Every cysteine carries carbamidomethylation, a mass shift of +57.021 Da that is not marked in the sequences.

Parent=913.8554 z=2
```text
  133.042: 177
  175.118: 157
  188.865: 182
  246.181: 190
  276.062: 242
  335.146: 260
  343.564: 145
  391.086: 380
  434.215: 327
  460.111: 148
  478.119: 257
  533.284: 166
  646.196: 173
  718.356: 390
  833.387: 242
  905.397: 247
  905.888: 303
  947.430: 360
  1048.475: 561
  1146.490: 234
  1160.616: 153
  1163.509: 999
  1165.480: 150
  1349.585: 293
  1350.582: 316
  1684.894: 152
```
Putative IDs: {"CDDSWDTNDANVVCR": 0.99}
Intensity explained: 79%; Backbone bonds with an ion: 12 of 14; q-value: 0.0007; Neutral mass: 1825.696 Da; Order taken from the database: C1-D2, A10-N11
Annotated peaks: {"133.042": "a1", "175.118": "y1", "276.062": "b2", "335.146": "y2", "391.086": "b3", "434.215": "y3", "460.111": "b4-H2O", "478.119": "b4", "533.284": "y4", "646.196": "b5-H2O", "718.356": "y6", "833.387": "y7", "947.430": "y8", "1048.475": "y9", "1146.490": "y10-NH3", "1163.509": "y10", "1349.585": "y11", "1350.582": "y11 iso1"}

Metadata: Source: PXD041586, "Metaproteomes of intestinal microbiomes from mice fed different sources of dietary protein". Conditions of this sample: strain: C57BL/6J; material: feces; treatment: 20% casein protein diet. Proteolysis was carried out with trypsin. Fragmentation was carried out by HCD, with Q Exactive HF as the instrument.